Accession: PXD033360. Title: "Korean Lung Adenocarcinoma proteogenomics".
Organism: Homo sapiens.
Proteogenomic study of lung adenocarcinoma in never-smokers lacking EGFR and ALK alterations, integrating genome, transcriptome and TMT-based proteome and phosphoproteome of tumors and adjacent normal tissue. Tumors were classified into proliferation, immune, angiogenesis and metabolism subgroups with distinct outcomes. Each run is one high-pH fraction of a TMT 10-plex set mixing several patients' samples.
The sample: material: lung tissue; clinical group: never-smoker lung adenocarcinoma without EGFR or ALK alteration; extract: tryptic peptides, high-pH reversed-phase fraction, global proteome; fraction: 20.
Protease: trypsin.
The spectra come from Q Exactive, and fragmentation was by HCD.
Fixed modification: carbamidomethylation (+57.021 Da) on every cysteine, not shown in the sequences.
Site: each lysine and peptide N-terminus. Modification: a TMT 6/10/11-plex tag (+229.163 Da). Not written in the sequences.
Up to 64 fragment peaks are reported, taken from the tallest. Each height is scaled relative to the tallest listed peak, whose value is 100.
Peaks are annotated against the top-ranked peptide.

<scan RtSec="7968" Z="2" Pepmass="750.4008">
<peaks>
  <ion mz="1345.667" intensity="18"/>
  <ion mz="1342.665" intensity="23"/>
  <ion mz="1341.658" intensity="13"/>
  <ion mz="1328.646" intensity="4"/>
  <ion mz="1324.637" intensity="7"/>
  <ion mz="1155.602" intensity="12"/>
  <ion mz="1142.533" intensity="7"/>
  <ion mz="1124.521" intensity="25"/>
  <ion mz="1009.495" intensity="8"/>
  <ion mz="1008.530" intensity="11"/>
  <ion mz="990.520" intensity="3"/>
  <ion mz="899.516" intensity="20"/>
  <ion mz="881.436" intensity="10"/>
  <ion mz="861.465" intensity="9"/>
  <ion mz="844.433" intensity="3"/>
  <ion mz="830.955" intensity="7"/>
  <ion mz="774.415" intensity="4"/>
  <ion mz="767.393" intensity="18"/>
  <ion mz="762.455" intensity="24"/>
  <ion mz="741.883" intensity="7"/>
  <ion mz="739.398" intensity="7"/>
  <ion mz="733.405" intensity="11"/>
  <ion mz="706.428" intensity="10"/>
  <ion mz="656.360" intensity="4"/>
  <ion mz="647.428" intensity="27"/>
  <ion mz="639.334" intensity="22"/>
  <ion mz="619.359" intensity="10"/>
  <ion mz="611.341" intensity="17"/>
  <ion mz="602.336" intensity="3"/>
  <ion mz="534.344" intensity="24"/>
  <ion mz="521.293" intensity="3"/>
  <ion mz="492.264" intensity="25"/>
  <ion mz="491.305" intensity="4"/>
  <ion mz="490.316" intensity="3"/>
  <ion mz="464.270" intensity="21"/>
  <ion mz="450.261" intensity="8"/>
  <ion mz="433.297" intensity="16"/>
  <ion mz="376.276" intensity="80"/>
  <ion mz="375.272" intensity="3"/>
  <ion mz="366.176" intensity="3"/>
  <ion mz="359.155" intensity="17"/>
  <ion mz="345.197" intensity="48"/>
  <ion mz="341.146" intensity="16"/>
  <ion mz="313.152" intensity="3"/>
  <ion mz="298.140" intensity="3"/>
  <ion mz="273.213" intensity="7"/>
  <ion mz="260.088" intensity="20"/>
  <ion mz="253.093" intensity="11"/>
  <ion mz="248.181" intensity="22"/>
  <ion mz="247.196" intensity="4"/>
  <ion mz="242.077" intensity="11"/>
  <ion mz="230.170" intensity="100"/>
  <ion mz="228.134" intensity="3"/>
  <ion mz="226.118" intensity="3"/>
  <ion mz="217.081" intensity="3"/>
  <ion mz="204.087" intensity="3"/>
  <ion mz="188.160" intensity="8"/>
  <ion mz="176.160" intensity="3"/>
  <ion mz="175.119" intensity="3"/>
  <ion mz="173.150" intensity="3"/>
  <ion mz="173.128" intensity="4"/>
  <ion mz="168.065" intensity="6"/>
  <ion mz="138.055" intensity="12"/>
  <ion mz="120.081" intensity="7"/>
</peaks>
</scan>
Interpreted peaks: 376.276 is y1 +K | 491.305 is y2 +D | 619.359 is y3 +Q | 733.405 is y4 +N | 861.465 is y5 +Q | 1008.530 is y6 +F | 1155.602 is y7 +F | 345.197 is b1 +D | 492.264 is b2 +F | 639.334 is b3 +F | 767.393 is b4 +Q | 881.436 is b5 +N | 1009.495 is b6 +Q | 1124.521 is b7 +D | 602.336 is y3-NH3 | 844.433 is y5-NH3 | 990.520 is y6-H2O | 464.270 is a2 | 611.341 is a3 | 739.398 is a4 | 741.883 is prec-NH3^2 | 120.081 is immonium F | 230.170 is tag ion
Match: DFFQNQDK
Certainty: very high, 99%
Modifications: only the fixed ones
Molecular formula: C62[13C]8H104N14[15N]2O20
Calculated monoisotopic mass: 1498.7822 Da
Precursor error: +3.2 ppm
Explained intensity: 54%
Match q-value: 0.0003
Protein's organism: Homo sapiens